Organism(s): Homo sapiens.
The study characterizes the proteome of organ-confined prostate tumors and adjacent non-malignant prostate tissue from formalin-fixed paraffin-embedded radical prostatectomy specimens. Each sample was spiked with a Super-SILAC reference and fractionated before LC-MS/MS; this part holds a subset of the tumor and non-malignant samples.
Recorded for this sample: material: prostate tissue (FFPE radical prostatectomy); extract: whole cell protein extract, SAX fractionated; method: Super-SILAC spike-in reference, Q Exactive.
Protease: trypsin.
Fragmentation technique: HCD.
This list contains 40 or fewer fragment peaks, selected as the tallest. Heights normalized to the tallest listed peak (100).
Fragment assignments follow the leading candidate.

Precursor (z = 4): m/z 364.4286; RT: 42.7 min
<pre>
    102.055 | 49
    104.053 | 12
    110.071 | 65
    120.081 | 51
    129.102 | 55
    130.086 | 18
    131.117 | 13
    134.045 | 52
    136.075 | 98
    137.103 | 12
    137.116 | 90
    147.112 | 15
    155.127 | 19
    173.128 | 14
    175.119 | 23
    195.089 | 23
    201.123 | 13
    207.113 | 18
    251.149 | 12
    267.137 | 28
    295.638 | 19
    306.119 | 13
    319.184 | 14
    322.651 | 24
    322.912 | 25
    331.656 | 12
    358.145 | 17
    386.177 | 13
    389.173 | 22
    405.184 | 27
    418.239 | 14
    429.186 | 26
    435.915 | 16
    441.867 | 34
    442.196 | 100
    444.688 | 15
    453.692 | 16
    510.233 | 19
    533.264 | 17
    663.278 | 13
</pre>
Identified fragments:
ion	m/z
imm E	102.055
imm H	110.071
y1	175.119
y4²⁺	267.137
y5-H2O²⁺	322.651
y5²⁺	331.656
y9³⁺	386.177
y6²⁺	389.173
y10³⁺	405.184
y3	418.239
y7-H2O²⁺	444.688
y7²⁺	453.692
y8²⁺	510.233
y4	533.264
Peptide: LQGHLEN[+0.9840]EDKDR 0.99
Mods: deamidation on N7; Theoretical neutral mass: 1453.6797 Da; Matched intensity: 30%; Cleavages seen: 9 of 11; Source protein: Biotin--protein ligase (HLCS, P50747); Position in protein: 303-314; Stretches of unproven order: L1-Q2, K10-D11